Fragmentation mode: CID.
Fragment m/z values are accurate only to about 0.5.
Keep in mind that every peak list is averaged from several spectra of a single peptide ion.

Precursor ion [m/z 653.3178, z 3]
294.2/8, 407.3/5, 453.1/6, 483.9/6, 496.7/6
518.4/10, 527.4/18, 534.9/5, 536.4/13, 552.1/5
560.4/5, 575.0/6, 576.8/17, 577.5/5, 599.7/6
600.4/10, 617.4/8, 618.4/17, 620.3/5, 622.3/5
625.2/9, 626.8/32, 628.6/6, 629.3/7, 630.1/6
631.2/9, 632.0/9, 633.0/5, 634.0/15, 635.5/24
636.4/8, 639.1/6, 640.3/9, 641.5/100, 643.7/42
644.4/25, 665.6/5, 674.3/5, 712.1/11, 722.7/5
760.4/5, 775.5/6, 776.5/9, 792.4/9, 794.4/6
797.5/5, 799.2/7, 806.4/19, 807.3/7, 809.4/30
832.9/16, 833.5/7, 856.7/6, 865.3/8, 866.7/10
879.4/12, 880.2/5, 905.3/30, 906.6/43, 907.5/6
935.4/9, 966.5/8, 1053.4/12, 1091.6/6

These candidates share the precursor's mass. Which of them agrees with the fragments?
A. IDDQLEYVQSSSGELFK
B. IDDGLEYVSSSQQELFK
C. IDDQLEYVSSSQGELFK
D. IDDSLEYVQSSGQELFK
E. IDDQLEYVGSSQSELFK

(B)
Match counts for b and y ions: 4 for A, 15 for B, 4 for C, 6 for D and 4 for E.

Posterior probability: 0.99
Peak assignments:
294.2: y2
407.3: y3
483.9: y8++
496.7: b9++
518.4: y9-H2O++ or y4-H2O
527.4: y9++
536.4: y4
576.8: y10++
625.2: b6-H2O
712.1: b13++
776.5: b14++
792.4: y6
806.4: b7
807.3: b7 13C
832.9: b15++
865.3: y15++
879.4: y7
905.3: b8
906.6: b16++
966.5: y8
1053.4: y9